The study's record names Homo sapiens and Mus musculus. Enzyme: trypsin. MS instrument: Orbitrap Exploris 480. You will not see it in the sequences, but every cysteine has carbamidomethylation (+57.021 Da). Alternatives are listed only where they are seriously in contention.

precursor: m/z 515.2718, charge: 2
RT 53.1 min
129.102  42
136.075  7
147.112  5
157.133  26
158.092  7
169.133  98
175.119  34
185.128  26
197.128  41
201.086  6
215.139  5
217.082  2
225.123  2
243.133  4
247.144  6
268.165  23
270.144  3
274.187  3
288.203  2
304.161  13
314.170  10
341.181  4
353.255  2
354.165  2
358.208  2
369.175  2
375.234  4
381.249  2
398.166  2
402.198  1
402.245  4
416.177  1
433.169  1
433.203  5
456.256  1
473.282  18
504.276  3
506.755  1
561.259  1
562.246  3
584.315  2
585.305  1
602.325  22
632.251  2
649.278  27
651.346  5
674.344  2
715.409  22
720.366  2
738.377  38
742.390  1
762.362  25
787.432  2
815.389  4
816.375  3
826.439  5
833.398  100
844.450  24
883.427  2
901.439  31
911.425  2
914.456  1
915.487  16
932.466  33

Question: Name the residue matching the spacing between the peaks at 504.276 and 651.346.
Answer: The spacing of 147.070 matches phenylalanine (F), whose residue mass is 147.068.

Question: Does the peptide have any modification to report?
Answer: No reportable modification.

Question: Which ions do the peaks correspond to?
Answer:
* 175.12 = y1+
* 288.20 = y2+
* 375.23 = y3+
* 504.28 = y4+
* 651.35 = y5+
* 738.38 = y6+
* 901.44 = y7+
* 158.09 = y1-NH3+
* 358.21 = y3-NH3+
* 720.37 = y6-H2O+
* 883.43 = y7-H2O+
* 506.76 = precursor-NH3++
* 136.08 = immonium Y

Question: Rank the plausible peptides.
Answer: KYSFESIR [very high, 99%]
Probable co-eluting peptide: LAELEAQVR (2+, m/z 514.79): b2+ 185.13, y2+ 274.19, b3+ 314.17, y3+ 402.25, y4+ 473.28, y5+ 602.33, y6+ 715.41, y7+ 844.45, y8+ 915.49